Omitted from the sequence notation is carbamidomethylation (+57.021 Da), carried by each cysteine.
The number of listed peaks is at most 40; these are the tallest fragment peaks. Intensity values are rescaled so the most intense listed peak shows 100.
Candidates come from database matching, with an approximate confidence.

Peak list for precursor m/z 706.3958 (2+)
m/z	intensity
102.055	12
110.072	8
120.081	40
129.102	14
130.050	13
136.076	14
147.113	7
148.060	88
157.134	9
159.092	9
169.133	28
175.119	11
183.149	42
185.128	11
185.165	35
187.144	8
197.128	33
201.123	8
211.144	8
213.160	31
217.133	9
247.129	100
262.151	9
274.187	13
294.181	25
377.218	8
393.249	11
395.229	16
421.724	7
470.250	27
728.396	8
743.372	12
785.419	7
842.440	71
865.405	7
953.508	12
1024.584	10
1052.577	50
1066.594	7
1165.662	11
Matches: {"VPPVTSFGGPIIVE": "99%"}
Formula: C67H106N14O19
Calculated mass: 1410.7759 Da
Mass error: +0.8 ppm
Matched intensity: 76%
From protein: Trimethylamine-N-oxide reductase (torA, B6ES41)
Fragment annotation:
148.060: y1 +E
247.129: y2 +V
197.128: b2 +VP
294.181: b3 +P
393.249: b4 +V
728.396: b7 +TSF
785.419: b8 +G
842.440: b9 +G
1052.577: b11 +PI
1165.662: b12 +I
130.050: y1-H2O
169.133: a2
1024.584: a11
183.149: PI-CO internal
185.165: IV-CO internal
201.123: VT internal
211.144: PI internal
213.160: IV internal
395.229: PPVT internal
102.055: imm(E)
120.081: imm(F)

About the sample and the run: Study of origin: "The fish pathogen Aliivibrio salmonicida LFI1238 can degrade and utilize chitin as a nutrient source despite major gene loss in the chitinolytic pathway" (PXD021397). Organism: Aliivibrio salmonicida LFI1238. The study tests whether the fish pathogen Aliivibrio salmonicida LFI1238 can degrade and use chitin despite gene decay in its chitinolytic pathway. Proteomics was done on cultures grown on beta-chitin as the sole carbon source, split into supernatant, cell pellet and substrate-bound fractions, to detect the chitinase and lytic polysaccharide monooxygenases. Conditions of this sample: strain: LFI1238; medium: minimal medium with 1% beta-chitin as sole carbon source; time: mid-exponential phase. Enzymatic digestion was performed using trypsin. The fragmentation method was HCD, and the measurements were made on Q Exactive.